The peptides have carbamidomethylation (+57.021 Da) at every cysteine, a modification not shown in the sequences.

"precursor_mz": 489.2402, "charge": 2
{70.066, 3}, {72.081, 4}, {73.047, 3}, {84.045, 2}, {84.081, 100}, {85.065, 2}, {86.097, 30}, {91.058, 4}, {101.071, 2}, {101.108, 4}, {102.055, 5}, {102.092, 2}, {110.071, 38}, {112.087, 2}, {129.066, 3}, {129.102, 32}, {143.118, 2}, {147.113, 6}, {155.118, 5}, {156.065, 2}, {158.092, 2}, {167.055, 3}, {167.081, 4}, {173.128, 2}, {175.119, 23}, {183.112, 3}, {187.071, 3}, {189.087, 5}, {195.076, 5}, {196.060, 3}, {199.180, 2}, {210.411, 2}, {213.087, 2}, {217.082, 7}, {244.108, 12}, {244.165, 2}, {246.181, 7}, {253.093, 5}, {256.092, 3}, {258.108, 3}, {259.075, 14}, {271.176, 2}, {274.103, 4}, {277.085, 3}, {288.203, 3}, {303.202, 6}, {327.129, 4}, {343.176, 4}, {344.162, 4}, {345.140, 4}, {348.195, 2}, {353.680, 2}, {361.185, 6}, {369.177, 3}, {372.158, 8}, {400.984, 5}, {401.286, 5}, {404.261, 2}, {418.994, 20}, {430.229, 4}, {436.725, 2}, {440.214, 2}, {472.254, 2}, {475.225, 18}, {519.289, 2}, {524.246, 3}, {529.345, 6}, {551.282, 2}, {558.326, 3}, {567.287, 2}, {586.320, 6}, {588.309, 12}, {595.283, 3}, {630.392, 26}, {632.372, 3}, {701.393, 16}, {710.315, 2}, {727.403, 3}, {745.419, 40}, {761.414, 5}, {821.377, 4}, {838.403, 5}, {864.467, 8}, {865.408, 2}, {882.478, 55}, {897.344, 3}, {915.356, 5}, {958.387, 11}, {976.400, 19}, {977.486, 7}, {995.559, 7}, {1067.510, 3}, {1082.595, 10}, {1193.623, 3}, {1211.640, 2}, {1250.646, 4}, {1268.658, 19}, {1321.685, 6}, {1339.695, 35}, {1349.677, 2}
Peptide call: EM[Oxidation]LINGER [99%]
Modified residues: oxidation on M2; Chemical formula: C39H68N12O15S; Calculated mass: 976.4648 Da; Matched intensity: 18%; Bond coverage: 5 of 7; Source protein: DUF1616 domain-containing protein (NCAV_0610, A0A2K5AQ73); Position in protein: 158-165; Residues the ladder does not order: E1-M2, G6-E7
Explained peaks: 84.05: immonium E-H2O; 86.10: immonium L/I; 102.06: a1; 112.09: immonium R-NH3; 158.09: y1-NH3; 175.12: y1; 213.09: b2-CH4SO; 259.08: b2-H2O; 277.09: b2; 343.18: y3-H2O; 361.19: y3; 372.16: b3-H2O; 475.23: y4; 588.31: y5; 701.39: y6

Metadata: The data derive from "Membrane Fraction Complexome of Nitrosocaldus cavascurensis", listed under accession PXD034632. The sample analysed here came from Candidatus Nitrosocaldus cavascurensis. Sample details: material: cell membrane fraction; medium: freshwater medium with 1 mM ammonium chloride and 1 mM pyruvate; setting: bioreactor batch culture at 68 °C, pH 7.0; extract: n-dodecyl-beta-D-maltoside solubilized membrane proteins, blue-native PAGE gel bands. Enzymatic digestion was performed using trypsin. Data acquired on Q Exactive HF. Fragments with a clear isotope pattern were recalculated as singly charged ions.